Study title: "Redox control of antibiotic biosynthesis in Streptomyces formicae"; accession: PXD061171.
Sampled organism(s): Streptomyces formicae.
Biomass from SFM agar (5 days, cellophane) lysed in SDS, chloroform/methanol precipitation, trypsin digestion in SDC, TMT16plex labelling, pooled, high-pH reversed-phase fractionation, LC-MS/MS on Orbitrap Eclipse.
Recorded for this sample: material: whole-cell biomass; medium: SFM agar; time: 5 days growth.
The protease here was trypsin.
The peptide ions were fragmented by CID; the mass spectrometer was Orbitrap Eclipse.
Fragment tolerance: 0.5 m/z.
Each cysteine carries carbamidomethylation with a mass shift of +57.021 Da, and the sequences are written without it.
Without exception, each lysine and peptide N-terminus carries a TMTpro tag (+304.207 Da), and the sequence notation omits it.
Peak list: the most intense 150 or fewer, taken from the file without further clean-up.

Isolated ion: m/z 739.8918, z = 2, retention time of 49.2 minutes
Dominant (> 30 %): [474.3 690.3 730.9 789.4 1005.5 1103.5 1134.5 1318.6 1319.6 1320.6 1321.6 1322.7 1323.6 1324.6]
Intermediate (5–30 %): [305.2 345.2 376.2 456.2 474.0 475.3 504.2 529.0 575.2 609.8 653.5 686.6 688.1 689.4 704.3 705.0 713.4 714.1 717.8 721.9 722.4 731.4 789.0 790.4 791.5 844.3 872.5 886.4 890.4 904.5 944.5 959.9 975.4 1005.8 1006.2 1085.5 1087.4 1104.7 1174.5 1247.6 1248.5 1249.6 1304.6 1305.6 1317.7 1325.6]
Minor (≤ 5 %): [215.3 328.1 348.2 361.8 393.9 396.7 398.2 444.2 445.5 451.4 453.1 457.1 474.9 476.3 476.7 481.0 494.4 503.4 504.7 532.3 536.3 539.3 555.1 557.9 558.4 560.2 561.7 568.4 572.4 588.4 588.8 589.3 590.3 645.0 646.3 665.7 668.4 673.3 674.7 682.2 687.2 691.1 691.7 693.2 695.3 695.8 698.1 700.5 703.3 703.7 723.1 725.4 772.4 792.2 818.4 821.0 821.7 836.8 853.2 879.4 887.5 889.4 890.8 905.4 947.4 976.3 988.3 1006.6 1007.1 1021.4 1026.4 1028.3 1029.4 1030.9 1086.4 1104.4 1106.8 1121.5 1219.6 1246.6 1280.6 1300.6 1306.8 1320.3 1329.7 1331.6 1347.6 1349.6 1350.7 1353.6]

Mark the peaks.
y3 = 345.2; y4 = 474.3; y5 = 589.3; y7 = 789.4; y8 = 904.5; y9 = 975.4; y10 = 1103.5; b1 = 376.2; b2 = 504.2; b3 = 575.2; b4 = 690.3; b5 = 791.5; b6 = 890.4; b7 = 1005.5; b8 = 1134.5; b9 = 1247.6; b10 = 1304.6; y4-H2O = 456.2; y7-NH3 = 772.4; y8-H2O = 886.4; y10-H2O = 1085.5; b4-NH3 = 673.3; b6-H2O = 872.5; a1 = 348.2; prec-H2O^2+ = 730.9; y7 iso1 = 790.4; y8 iso1 = 905.4; y9 iso1 = 976.3; y10 iso1 = 1104.4; b9 iso1 = 1248.5; b10 iso1 = 1305.6

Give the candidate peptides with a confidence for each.
* AQADTVDELGR	0.99